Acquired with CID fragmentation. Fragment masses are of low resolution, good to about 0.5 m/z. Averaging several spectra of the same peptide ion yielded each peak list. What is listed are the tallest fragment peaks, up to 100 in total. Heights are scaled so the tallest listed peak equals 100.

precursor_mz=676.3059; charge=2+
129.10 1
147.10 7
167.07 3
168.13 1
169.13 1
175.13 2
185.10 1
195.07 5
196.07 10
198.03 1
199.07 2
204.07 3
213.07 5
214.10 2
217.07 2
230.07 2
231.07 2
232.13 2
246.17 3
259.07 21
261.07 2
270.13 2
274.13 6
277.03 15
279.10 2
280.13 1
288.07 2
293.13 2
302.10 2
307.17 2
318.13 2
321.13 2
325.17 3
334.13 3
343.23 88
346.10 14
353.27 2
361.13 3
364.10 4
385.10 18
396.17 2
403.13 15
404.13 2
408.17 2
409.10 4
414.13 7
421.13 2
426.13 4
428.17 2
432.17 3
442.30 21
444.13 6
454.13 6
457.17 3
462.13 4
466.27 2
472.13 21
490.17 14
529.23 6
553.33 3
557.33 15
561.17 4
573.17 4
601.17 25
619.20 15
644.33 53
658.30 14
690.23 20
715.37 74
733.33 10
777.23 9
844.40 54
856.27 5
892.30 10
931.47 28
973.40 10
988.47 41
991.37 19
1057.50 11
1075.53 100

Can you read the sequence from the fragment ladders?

The neutral mass calculated from the precursor m/z 676.3059 and charge 2+ is 1350.597 Da.

y-ion series, C-terminus onward, starting at 19.018 (water plus a proton):
y1 147.10: +128.08 = K/Q
y2 246.17: +99.07 = V
y3 343.23: +97.06 = P
y4 442.30: +99.07 = V
y5 557.33: +115.03 = D
y6 644.33: +87.00 = S
y7 715.37: +71.04 = A
y8 844.40: +129.03 = E
y9 931.47: +87.07 = S
y10 988.47: +57.00 = G
y11 1075.53: +87.06 = S
How far from the last y ion to MH+? 276.07 = a gap that may be E + F, or E + M(+15.99), or L/I + Y (this step gives no order)

b ladder from the N-terminus, baseline proton = 1.007:
b2 277.03: +276.02 = a gap that may be E + F, or E + M(+15.99), or L/I + Y (this step gives no order)
b3 364.10: +87.07 = S
b4 421.13: +57.03 = G

From these steps alone: [276.02 Da]SGSEASDVPV(K/Q).

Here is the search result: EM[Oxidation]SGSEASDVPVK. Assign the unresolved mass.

EM[Oxidation] accounts for the 276.02 gap (calc. 276.078).
Total: 1350.597 Da calculated, 1350.597 Da from the precursor.

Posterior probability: 99%
Marked peaks: y11 = 1075.53 | y3 = 343.23 | y7 = 715.37 | y8 = 844.40 | y6 = 644.33 | y10 = 988.47 | y9 = 931.47 | b2-H2O = 259.07 | y4 = 442.30 | b7-H2O = 690.23 | b10-H2O = 991.37 | b4-H2O = 403.13 | b2 = 277.03 | b6-H2O = 619.20 | y5 = 557.33 | b3-H2O = 346.10 | b5-H2O = 490.17 | y11-H2O = 1057.50 | b9-H2O = 892.30 | b8-H2O = 777.23 | y1 = 147.10 | b3 = 364.10 | y3-H2O = 325.17 | y2 = 246.17 | y9^2 = 466.27 | b4 = 421.13